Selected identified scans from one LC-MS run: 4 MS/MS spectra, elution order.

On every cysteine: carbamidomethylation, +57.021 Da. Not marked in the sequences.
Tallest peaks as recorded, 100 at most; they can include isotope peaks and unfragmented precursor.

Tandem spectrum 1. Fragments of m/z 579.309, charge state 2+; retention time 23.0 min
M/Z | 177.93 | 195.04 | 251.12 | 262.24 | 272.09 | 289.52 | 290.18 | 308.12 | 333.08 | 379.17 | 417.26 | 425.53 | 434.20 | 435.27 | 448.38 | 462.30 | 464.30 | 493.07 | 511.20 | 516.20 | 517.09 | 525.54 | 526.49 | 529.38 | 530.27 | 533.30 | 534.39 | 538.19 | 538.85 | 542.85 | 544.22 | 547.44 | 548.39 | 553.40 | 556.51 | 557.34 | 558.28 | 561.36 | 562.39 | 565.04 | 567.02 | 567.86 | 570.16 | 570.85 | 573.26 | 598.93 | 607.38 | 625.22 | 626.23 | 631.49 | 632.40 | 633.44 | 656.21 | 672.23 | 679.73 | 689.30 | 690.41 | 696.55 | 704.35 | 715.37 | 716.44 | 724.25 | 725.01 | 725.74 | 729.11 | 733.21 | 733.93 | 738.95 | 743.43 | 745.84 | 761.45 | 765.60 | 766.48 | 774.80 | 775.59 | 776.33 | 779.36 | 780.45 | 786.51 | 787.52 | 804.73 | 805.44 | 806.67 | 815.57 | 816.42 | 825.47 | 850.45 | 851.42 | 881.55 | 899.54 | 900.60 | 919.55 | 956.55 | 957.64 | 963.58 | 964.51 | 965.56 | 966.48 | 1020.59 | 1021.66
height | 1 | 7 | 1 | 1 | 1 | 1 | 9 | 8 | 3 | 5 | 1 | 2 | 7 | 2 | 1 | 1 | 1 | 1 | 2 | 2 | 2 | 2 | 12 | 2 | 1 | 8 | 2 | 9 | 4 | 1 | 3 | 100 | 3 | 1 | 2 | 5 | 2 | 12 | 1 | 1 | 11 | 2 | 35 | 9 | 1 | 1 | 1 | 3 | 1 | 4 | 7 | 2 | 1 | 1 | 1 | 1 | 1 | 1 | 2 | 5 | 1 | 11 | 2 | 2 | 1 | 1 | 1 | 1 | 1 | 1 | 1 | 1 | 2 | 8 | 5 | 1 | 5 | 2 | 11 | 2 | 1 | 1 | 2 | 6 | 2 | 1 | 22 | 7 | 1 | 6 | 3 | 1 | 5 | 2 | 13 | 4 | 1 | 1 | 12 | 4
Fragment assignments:
333.08  y3 +GTR
434.20  y4 +T
533.30  y5 +V
632.40  y6 +V
779.36  y7 +M[+15.9949]
850.45  y8 +A
963.58  y9 +I
1020.59  y10 +G
195.04  b2 +HG
308.12  b3 +I
379.17  b4 +A
625.22  b6 +M[+15.9949]V
724.25  b7 +V
290.18  b3-18
570.16  precursor-18^2+
435.27  y4 M+1
534.39  y5 M+1
626.23  b6 M+1
633.44  y6 M+1
780.45  y7 M+1
851.42  y8 M+1
964.51  y9 M+1
1021.66  y10 M+1
First choice: HGIAM[+15.9949]VVTGTR 0.99

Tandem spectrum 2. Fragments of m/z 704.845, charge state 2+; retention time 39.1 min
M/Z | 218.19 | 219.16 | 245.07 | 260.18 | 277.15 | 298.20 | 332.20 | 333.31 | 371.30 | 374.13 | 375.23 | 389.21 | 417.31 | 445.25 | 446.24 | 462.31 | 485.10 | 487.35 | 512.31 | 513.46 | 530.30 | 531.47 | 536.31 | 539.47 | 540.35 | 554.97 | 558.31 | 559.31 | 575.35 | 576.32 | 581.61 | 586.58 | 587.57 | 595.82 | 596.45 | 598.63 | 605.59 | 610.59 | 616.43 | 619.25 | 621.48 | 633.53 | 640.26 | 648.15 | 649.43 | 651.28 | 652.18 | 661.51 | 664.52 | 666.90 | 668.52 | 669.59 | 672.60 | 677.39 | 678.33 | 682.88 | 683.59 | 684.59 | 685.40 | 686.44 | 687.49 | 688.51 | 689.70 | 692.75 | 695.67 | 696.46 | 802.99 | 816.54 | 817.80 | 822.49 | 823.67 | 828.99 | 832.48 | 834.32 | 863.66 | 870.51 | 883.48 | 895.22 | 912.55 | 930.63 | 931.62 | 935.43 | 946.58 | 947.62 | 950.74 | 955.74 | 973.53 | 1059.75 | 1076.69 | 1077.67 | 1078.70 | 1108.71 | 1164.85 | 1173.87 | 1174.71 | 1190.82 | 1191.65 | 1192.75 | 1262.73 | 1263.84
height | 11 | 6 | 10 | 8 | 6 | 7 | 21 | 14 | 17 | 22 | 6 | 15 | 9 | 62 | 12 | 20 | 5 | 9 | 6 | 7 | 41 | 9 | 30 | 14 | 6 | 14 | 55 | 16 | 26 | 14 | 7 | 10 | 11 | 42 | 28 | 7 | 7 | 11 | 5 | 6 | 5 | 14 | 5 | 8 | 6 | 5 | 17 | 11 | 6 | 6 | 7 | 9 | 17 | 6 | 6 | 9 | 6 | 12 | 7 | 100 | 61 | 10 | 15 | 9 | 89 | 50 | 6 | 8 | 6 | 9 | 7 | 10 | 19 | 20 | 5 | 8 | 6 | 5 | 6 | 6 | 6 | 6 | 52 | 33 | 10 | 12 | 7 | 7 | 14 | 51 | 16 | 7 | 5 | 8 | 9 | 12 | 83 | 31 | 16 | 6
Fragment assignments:
218.19  y2 +AK
333.31  y3 +D
462.31  y4 +E
575.35  y5 +I
832.48  y7 +KE
946.58  y8 +N
1077.67  y9 +M
539.47  y9^2+
1190.82  y10 +L
595.82  y10^2+
661.51  y11^2+ +M
219.16  b2 +SM
332.20  b3 +L
834.32  b7
1076.69  b9 +IE
1191.65  b10 +D
1262.73  b11 +A
558.31  y5-17
445.25  b4-18
816.54  b7-18
930.63  b8-17
677.39  a6
695.67  precursor-18^2+
446.24  b4-18 M+1
1078.70  y9 M+1
1192.75  b10 M+1
1263.84  b11 M+1
First choice: SMLMNKEIEDAK 0.99

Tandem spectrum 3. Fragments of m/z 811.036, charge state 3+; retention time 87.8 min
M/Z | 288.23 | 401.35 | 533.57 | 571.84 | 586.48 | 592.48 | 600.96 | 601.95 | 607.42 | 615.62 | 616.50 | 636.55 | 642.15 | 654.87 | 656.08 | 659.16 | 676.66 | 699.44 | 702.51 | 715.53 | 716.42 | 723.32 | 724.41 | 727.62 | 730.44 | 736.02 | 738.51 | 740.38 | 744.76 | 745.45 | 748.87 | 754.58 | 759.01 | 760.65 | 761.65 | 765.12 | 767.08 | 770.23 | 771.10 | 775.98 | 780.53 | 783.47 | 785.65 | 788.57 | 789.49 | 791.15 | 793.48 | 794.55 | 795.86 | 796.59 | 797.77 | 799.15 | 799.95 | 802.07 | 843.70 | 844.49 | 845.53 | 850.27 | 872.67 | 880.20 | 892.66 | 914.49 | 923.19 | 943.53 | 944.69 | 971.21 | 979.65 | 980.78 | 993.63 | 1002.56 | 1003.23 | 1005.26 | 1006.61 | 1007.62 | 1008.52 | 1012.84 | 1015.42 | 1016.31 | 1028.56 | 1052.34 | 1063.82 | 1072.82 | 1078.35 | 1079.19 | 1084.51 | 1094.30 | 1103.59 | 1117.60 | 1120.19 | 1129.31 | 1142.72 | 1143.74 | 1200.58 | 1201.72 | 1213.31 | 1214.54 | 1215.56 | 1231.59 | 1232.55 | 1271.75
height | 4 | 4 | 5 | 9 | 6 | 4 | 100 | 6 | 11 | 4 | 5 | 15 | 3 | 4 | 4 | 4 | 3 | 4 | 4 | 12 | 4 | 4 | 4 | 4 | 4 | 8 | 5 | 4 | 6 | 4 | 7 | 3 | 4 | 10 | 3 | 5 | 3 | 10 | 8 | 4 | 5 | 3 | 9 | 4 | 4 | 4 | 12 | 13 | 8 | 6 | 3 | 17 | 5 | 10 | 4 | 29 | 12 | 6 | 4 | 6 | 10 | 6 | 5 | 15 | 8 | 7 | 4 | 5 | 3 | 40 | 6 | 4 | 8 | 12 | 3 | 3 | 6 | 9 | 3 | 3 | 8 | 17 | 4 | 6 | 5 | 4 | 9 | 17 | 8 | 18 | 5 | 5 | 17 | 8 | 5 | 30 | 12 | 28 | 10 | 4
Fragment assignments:
288.23  y2 +IR
586.48  y5 +NAI
715.53  y6 +E
844.49  y7 +E
943.53  y8 +V
1103.59  y9 +C
1200.58  y10 +P
600.96  y10^2+
1271.75  y11 +A
636.55  y11^2+
1231.59  b11
794.55  b14^2+ +PCV
1016.31  b18^2+
1072.82  b19^2+ +I
1129.31  b20^2+ +I
571.84  b10-18^2+
607.42  b11-18^2+
785.65  b14-18^2+
716.42  y6 M+1
845.53  y7 M+1
944.69  y8 M+1
1201.72  y10 M+1
1232.55  b11 M+1
First choice: QFMGSHLEDDAPCVEENAIIR 0.99

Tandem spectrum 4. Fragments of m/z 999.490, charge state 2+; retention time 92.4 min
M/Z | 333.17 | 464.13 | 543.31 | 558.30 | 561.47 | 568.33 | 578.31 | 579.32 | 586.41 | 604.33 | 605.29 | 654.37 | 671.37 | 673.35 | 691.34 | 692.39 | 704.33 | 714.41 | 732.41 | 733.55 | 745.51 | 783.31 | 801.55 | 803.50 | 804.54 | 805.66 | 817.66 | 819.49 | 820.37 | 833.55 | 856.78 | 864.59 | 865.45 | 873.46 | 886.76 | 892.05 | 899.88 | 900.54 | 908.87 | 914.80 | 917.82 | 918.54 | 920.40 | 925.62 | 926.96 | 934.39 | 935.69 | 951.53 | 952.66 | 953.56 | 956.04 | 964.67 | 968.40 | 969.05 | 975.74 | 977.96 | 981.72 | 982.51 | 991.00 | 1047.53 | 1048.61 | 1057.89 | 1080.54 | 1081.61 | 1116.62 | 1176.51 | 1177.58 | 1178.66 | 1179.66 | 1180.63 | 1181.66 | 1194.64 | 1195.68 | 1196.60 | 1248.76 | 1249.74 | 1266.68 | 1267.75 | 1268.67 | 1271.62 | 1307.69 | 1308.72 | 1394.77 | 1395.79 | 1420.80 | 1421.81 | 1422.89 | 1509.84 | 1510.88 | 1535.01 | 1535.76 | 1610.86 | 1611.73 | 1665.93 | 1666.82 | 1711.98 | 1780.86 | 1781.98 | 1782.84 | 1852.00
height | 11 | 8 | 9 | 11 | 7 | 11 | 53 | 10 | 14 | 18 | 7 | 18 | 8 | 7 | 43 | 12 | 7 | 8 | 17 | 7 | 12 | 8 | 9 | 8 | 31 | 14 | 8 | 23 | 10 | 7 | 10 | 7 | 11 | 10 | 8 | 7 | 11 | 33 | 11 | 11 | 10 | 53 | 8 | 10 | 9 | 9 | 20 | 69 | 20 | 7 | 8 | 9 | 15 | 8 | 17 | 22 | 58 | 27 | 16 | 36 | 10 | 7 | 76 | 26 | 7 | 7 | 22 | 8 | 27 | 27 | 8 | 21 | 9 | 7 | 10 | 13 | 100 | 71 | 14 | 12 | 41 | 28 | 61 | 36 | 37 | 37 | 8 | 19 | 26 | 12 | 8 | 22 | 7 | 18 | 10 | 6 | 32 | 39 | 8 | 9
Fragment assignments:
333.17  y3 +DAK
464.13  y4 +M
578.31  y5 +N
691.34  y6 +L
804.54  y7 +L
951.53  y8 +F
1080.54  y9 +E
1179.66  y10 +V
1266.68  y11 +S
1394.77  y12 +K
1509.84  y13 +D
1610.86  y14 +T
1711.98  y15 +T
935.69  y17^2+ +AS
604.33  b7
732.41  b8 +K
819.49  b9 +S
918.54  b10 +V
1047.53  b11 +E
1194.64  b12 +F
1307.69  b13 +L
654.37  b13^2+
1420.80  b14 +L
1665.93  b16 +NM
833.55  b16^2+
1780.86  b17 +D
673.35  y6-18
586.41  b7-18
714.41  b8-18
1176.51  b12-18
1177.58  b12-17
704.33  a8
1852.00  b18 or y17-18
579.32  y5 M+1
605.29  b7 M+1
692.39  y6 M+1
733.55  b8 M+1
805.66  y7 M+1
820.37  b9 M+1
952.66  y8 M+1
1048.61  b11 M+1
1081.61  y9 M+1
1178.66  b12-17 M+1
1195.68  b12 M+1
1267.75  y11 M+1
1308.72  b13 M+1
1395.79  y12 M+1
1421.81  b14 M+1
1611.73  y14 M+1
1666.82  b16 M+1
First choice: AGASTTDKSVEFLLNMDAK 0.90

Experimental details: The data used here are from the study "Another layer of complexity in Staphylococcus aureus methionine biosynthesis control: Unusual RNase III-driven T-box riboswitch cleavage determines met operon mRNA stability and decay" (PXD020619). This one is from Staphylococcus aureus subsp. aureus str. Newman. Recorded for this sample: strain: Newman; material: cells; medium: chemically defined medium without methionine; treatment: methionine addition after methionine deprivation; dose: 10 mM methionine; time: 240 min after methionine addition; method: Orbitrap Elite, label-free. Digestion: trypsin. Precursors were fragmented using CID. Expect fragment mass errors of up to 0.5 m/z.